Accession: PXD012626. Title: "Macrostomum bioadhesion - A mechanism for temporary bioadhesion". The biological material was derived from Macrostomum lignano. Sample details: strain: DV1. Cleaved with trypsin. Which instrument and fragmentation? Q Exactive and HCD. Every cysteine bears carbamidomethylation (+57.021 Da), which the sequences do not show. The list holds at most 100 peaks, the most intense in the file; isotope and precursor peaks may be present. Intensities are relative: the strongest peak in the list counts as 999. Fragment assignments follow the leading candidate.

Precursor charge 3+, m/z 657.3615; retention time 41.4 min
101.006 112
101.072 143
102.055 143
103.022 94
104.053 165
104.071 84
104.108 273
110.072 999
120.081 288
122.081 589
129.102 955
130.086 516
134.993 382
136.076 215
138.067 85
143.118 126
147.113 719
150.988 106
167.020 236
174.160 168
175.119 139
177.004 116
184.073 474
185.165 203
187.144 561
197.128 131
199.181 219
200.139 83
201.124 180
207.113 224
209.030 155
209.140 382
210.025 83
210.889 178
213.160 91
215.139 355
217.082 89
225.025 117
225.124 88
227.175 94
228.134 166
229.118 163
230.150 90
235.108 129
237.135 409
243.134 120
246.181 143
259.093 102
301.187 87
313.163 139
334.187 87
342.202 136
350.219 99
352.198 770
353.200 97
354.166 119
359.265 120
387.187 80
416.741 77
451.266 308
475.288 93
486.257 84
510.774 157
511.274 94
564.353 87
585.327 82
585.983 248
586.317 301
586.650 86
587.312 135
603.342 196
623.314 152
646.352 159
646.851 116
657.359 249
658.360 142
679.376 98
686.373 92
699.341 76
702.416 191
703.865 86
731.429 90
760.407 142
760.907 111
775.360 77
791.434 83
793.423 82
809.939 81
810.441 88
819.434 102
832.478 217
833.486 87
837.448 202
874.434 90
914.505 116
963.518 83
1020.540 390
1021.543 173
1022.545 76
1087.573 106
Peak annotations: 147.113 y1 +K, 246.181 y2 +V, 359.265 y3 +L, 731.429 y6 +KED, 832.478 y7 +T, 416.741 y7 2+, 963.518 y8 +M, 1020.540 y9 +G, 510.774 y9 2+, 646.352 y12 2+ +TGI, 703.865 y13 2+ +D, 760.407 y14 2+ +I, 809.939 y15 2+ +V, 585.983 y16 3+ +H, 215.139 b2 +TL, 352.198 b3 +H, 451.266 b4 +V, 564.353 b5 +I, 679.376 b6 +D, 837.448 b8 +TG, 129.102 y1-H2O, 130.086 y1-NH3, 585.327 y5-H2O, 587.312 y11-NH3 2+, 197.128 b2-H2O, 334.187 b3-H2O, 819.434 b8-H2O, 187.144 a2, 657.359 p 3+, 185.165 int. VI-CO, 201.124 int. ID-CO, 209.140 int. HV-CO, 213.160 int. VI, 217.082 int. DT, 228.134 int. GIG, 229.118 int. ID, 230.150 int. TK, 237.135 int. HV, 350.219 int. LHV, 387.187 int. IDTG, 486.257 int. KEDL, 102.055 Imm-E, 104.053 Imm-M, 110.072 Imm-H, 353.200 b3 M+1, 511.274 y9 2+ M+1, 586.317 y16 3+ M+1, 586.650 y16 3+ M+2, 646.851 y12 2+ M+1, 760.907 y14 2+ M+1, 810.441 y15 2+ M+1, 833.486 y7 M+1, 1021.543 y9 M+1, 1022.545 y9 M+2
Leading candidate: TLHVIDTGIGMTKEDLVK, probability 0.99
Modifications: none | Precursor mass error: +3.7 ppm | Share of listed intensity explained: 62%